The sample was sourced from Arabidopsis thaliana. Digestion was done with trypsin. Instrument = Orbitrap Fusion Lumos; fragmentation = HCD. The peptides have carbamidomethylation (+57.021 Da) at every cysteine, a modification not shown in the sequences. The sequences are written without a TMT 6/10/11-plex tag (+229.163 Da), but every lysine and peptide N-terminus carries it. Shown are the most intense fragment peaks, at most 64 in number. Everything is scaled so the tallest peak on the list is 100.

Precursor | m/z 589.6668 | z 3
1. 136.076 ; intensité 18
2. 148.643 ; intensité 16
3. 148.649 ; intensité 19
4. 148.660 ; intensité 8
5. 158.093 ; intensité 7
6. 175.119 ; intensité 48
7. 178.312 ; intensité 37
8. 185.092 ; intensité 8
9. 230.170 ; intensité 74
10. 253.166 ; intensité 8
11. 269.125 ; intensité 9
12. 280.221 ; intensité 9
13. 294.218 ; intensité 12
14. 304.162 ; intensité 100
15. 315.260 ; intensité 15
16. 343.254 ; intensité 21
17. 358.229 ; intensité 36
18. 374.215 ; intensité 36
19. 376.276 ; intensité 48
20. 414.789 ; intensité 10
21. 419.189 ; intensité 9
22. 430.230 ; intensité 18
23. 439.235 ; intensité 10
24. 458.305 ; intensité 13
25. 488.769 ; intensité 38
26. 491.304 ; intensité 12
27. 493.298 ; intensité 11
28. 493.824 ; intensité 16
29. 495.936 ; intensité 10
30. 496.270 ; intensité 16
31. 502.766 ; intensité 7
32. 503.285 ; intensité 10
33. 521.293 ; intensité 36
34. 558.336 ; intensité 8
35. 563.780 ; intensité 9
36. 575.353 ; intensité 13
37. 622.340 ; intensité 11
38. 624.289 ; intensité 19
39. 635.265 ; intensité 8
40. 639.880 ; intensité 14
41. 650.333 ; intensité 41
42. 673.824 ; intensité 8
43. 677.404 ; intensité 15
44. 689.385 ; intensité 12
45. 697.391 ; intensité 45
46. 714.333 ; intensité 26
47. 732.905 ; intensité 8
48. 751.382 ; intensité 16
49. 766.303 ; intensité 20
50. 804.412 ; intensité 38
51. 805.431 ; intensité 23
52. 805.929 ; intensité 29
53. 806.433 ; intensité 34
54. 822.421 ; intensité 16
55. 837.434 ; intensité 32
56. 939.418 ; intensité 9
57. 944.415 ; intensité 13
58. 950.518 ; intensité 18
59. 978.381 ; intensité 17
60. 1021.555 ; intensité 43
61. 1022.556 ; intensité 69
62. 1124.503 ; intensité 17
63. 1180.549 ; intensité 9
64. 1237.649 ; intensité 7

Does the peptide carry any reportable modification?
No.

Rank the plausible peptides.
{"KLQSAYEDAQR": 0.99}

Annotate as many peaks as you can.
y1+ = 175.119, y3+ = 374.215, y8+ = 939.418, b1++ = 294.218, b3++ = 414.789, b4++ = 458.305, b5++ = 493.824, b6++ = 575.353, b7++ = 639.880, b8++ = 697.391, b9++ = 732.905, y1-NH3+ = 158.093, immonium Y = 136.076, whole tag = 230.170

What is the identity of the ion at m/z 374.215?
Peak m/z 374.215 -> y3+: the last 3 residues (AQR), charge 1+.

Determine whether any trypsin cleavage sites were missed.
Count: 1. Location: after K1.